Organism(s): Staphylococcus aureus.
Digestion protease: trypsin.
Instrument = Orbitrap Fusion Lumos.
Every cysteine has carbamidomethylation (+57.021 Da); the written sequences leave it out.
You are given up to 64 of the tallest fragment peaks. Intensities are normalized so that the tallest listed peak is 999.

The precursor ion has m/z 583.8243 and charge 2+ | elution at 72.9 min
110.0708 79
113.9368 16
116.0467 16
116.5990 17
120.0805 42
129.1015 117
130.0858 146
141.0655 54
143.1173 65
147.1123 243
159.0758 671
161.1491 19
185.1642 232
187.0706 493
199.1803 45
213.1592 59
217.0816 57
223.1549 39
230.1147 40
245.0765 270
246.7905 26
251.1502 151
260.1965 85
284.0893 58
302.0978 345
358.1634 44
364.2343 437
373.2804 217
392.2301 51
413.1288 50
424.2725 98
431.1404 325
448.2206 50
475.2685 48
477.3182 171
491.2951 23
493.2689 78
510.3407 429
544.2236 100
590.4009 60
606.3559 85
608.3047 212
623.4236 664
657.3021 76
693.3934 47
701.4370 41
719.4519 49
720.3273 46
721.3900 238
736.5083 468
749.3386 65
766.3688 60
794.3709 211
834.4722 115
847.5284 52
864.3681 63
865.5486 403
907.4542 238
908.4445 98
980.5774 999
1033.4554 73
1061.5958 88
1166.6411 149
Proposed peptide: DADEILHLIK
Match confidence: very high, 99%
Runners-up: n/a
Modifications: none
Monoisotopic mass: 1165.6343 Da
Explained intensity: 78%
Bond coverage: 8 of 9
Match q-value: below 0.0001
Taxon: Staphylococcus aureus
Order taken from the database: D1-A2
Peaks accounted for:
ion	m/z
imm(H)	110.0708
y1-H2O	129.1015
y1-NH3	130.0858
y1	147.1123
a2	159.0758
b2	187.0706
internal DE-CO	217.0816
internal LH-CO	223.1549
internal DE	245.0765
internal LH	251.1502
y2	260.1965
b3-H2O	284.0893
b3	302.0978
internal DEI	358.1634
internal ILH	364.2343
y3	373.2804
b4-H2O	413.1288
y7-H2O²⁺	424.2725
b4	431.1404
internal ILHL	477.3182
y4	510.3407
b5	544.2236
y5	623.4236
b6	657.3021
y6	736.5083
a7	766.3688
b7	794.3709
y7	865.5486
b8	907.4542
y8	980.5774
prec	1166.6411